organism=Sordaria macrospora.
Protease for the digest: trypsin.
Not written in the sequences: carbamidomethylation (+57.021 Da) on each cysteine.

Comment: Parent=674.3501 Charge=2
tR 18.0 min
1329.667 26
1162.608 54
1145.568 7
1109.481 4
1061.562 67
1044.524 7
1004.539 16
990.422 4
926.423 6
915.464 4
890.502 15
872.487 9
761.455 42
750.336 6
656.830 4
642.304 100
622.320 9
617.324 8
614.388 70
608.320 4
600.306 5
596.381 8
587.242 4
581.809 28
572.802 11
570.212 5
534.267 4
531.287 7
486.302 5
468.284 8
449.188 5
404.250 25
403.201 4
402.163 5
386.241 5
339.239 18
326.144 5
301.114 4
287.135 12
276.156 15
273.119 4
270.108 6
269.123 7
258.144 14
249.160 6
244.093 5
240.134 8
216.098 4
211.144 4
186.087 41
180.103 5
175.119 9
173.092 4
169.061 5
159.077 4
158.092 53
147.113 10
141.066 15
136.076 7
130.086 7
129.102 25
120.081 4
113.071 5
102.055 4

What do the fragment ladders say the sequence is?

At charge 2+, a precursor m/z of 674.3501 gives a neutral mass of 1346.686 Da.

In the y series, reading runs from the C-terminus and begins at water plus a proton (19.018):
y1 147.113: +128.095 = K
y2 276.156: +129.043 = E
y3 404.250: +128.094 = K
y5 614.388: +210.138 = a mass that would fit L/I + P
y6 761.455: +147.067 = F
y7 890.502: +129.047 = E
y8 1004.539: +114.037 = N
y9 1061.562: +57.023 = G
y10 1162.608: +101.046 = T
Last y ion to whole peptide (MH+): 185.08 = a mass that would fit A + N, or G + Q

Stepping through the b ions from the N-terminus, beginning from a proton (1.007):
b2 186.087: +185.080 = a mass that would fit A + N, or G + Q
b3 287.135: +101.048 = T
b 587.242: +300.107 = a mass that would fit H + Y, or N + W

So far the sequence reads <185.080>TGNEF<210.138>KEK, with masses in place of the unread parts.

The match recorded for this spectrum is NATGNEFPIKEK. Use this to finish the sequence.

NA weighs 185.080, for the gap of 185.080.
PI weighs 210.137, for the gap of 210.138.
Its calculated mass is 1346.683 Da, and the precursor gives 1346.686.

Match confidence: 99%
Peak labels:
147.113  y1
276.156  y2
404.250  y3
614.388  y5
761.455  y6
890.502  y7
1004.539  y8
1061.562  y9
531.287  y9^2
1162.608  y10
581.809  y10^2
617.324  y11^2
186.087  b2
287.135  b3
587.242  b6
129.102  y1-H2O
130.086  y1-NH3
258.144  y2-H2O
386.241  y3-H2O
596.381  y5-H2O
872.487  y7-H2O
572.802  y10-H2O^2
608.320  y11-H2O^2
169.061  b2-NH3
269.123  b3-H2O
270.108  b3-NH3
326.144  b4-H2O
570.212  b6-NH3
158.092  a2
141.066  internal-TG-H2O
159.077  internal-TG
173.092  internal-AT
211.144  internal-PI
216.098  internal-NE-CO
244.093  internal-NE
273.119  internal-TGN
301.114  internal-GNE
339.239  internal-PIK
402.163  internal-TGNE
468.284  internal-PIKE
102.055  E immonium
120.081  F immonium